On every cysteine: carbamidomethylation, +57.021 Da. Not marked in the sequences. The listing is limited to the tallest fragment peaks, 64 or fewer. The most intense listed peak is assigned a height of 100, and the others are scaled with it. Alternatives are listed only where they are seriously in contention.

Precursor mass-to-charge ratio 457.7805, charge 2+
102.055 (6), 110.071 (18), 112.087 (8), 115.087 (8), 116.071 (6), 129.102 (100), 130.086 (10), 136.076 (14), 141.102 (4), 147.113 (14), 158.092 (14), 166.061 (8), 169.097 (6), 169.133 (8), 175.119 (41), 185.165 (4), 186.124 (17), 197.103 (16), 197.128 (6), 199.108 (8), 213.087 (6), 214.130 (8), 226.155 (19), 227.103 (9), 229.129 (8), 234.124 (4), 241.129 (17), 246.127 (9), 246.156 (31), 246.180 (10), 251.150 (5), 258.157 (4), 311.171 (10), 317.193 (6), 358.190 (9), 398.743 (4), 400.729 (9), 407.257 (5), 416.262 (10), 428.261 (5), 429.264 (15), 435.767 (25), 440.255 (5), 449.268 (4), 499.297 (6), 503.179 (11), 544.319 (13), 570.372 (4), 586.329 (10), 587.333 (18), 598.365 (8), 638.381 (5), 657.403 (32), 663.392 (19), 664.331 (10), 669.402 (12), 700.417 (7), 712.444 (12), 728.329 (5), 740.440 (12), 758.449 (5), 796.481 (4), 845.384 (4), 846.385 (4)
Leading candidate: TRLQVAAR, confident
Modifications: none; Monoisotopic mass: 913.5457 Da; Precursor error: +0.8 ppm; Cleavages seen: 7 of 7; Measured neutral mass: 913.546 Da; Order not fixed by the main ion series: none
Fragment ions:
102.055 6 none
110.071 18 none
112.087 8 imm. R-NH3
115.087 8 none
116.071 6 none
129.102 100 none
130.086 10 none
136.076 14 none
141.102 4 none
147.113 14 none
158.092 14 y1-NH3
166.061 8 none
169.097 6 none
169.133 8 none
175.119 41 y1
185.165 4 none
186.124 17 none
197.103 16 none
197.128 6 none
199.108 8 none
213.087 6 none
214.130 8 none
226.155 19 none
227.103 9 none
229.129 8 y2-NH3
234.124 4 none
241.129 17 b2-NH3
246.127 9 none
246.156 31 y2
246.180 10 none
251.150 5 none
258.157 4 b2
311.171 10 none
317.193 6 y3
358.190 9 none
398.743 4 y7-NH3^2
400.729 9 none
407.257 5 y7^2
416.262 10 y4
428.261 5 none
429.264 15 none
435.767 25 none
440.255 5 none
449.268 4 parent-NH3^2
499.297 6 b4
503.179 11 none
544.319 13 y5
570.372 4 a5
586.329 10 none
587.333 18 none
598.365 8 b5
638.381 5 none
657.403 32 y6
663.392 19 none
664.331 10 none
669.402 12 b6
700.417 7 none
712.444 12 a7
728.329 5 none
740.440 12 b7
758.449 5 none
796.481 4 y7-NH3
845.384 4 none
846.385 4 none

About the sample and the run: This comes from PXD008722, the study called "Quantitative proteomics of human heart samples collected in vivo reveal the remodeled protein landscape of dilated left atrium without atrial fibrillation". Material from Homo sapiens was analysed. Sample details: material: right atrium biopsy; clinical group: mitral valve regurgitation; fraction: 9. Protein digestion was performed with trypsin. Data were collected with HCD fragmentation on Q Exactive.